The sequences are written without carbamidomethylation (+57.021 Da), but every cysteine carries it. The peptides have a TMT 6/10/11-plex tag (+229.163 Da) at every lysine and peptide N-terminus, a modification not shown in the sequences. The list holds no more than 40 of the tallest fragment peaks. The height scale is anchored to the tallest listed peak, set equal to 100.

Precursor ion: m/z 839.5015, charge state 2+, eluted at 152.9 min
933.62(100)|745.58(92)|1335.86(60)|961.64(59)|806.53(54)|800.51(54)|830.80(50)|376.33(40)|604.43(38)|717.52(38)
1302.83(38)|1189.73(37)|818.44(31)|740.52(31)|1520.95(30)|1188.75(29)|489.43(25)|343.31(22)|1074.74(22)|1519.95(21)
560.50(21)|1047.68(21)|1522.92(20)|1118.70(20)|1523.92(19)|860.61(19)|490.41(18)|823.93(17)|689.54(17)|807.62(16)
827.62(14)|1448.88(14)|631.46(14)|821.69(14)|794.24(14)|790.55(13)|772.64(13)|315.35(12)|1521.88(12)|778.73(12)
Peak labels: {"y1+ +K": 376.33, "y2+ +I": 489.43, "y3+ +A": 560.50, "y4+ +A": 631.46, "y5+ +N": 745.58, "y6+ +D": 860.61, "y7+ +T": 961.64, "y8+ +I": 1074.74, "y9+ +N": 1188.75, "y10+ +F": 1335.86, "b1+ +I": 343.31, "b2+ +F": 490.41, "b3+ +N": 604.43, "b4+ +I": 717.52, "b5+ +T": 818.44, "b6+ +D": 933.62, "b7+ +N": 1047.68, "b8+ +A": 1118.70, "b9+ +A": 1189.73, "b10+ +I": 1302.83, "b5-H2O+": 800.51, "a1+": 315.35, "a4+": 689.54, "a5+": 790.55, "precursor-H2O++": 830.80}
Top candidate: IFNITDNAAIK (confident)
Chemical formula: C71[13C]8H130N16[15N]2O21; Error: +1.0 ppm; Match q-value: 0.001; From protein: Large ribosomal subunit protein uL3m (MRPL3, P09001); Taxon: Homo sapiens; Neutral mass: 1676.988 Da

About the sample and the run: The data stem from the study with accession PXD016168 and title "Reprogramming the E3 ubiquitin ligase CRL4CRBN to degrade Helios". Sample species: Homo sapiens. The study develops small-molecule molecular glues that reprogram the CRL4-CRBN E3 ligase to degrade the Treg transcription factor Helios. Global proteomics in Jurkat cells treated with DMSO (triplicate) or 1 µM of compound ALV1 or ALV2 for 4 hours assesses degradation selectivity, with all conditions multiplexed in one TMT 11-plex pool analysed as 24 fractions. Experimental condition: run type: fraction series; strain: Jurkat; material: cells; health: T-cell acute lymphoblastic leukemia cell line; time: 4 hours; tmt channels: vehicle (DMSO) x3, ALV1 1 µM, ALV2 1 µM; fraction: 12. Peptides were produced with trypsin as the protease. MS instrument: Orbitrap Fusion Lumos | fragmentation: CID. MS2 resolution: low (0.5 m/z tolerance).